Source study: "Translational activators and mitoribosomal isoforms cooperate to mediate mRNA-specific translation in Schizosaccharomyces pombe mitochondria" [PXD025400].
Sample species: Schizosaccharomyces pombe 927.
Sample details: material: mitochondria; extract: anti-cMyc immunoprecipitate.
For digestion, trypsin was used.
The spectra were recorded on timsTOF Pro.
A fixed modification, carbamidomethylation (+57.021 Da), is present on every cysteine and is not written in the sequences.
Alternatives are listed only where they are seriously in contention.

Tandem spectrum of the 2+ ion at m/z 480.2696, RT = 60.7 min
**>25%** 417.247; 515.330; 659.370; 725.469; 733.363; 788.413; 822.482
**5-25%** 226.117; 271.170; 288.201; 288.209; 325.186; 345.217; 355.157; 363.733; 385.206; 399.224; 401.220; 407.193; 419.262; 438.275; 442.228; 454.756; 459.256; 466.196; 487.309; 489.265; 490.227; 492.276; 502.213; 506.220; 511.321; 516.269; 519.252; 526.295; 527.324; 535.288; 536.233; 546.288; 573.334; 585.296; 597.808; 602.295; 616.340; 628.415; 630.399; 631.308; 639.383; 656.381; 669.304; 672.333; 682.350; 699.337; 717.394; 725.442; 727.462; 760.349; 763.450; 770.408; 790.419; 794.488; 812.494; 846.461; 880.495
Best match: M[+15.9949]SPINLLR, very high, 99%
Molecular formula: C41H74N12O12S
Mass error: -2.4 ppm
Cleavages seen: 5 of 7
Protein: Folic acid synthesis protein fol1 (fol1, Q4LB35)
Species: Schizosaccharomyces pombe
Assigned peaks: 725.469 -> y6, 515.330 -> y4, 628.415 -> y5, 794.488 -> y7-H2O, 812.494 -> y7, 288.201 -> y2, 325.186 -> int. PIN, 672.333 -> b6